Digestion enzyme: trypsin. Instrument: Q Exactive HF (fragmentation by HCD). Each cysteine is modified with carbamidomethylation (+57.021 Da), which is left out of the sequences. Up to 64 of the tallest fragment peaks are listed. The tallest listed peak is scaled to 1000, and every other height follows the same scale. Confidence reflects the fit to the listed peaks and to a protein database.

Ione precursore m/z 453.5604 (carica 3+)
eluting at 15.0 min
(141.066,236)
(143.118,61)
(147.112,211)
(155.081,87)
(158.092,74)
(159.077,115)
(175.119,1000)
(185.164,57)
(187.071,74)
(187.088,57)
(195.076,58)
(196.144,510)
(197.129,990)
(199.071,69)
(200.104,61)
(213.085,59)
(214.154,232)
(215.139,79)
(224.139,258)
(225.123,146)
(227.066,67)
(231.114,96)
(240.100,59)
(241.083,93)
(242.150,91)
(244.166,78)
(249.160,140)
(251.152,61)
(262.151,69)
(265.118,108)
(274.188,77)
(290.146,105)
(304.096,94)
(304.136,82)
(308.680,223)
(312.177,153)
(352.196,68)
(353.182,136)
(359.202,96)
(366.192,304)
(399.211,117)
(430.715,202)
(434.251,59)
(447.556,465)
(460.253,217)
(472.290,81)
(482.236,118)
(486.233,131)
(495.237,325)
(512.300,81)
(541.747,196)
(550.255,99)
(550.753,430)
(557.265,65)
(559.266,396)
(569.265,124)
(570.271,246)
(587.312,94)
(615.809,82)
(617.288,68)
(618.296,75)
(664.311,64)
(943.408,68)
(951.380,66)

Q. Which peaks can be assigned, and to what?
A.
| m/z | ion |
|---|---|
| 158.092 | y1-NH3 |
| 175.119 | y1 |
| 214.154 | a2 |
| 224.139 | b2-H2O |
| 225.123 | b2-NH3 |
| 242.150 | b2 |
| 290.146 | y2 |
| 308.680 | y5++ |
| 352.196 | b3-H2O |
| 353.182 | b3-NH3 |
| 366.192 | y6++ |
| 430.715 | y7++ |
| 447.556 | p-H2O+++ |
| 460.253 | y4 |
| 486.233 | y8-H2O++ |
| 495.237 | y8++ |
| 550.255 | y9-H2O++ |
| 550.753 | y9-NH3++ |
| 559.266 | y9++ |
| 615.809 | y10++ |

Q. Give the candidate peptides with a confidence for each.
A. QLQEEDRGIDR
Match confidence: 0.99

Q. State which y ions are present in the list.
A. y1, y2, y4, y5, y6, y7, y8, y9 and y10.

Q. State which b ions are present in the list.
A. b2.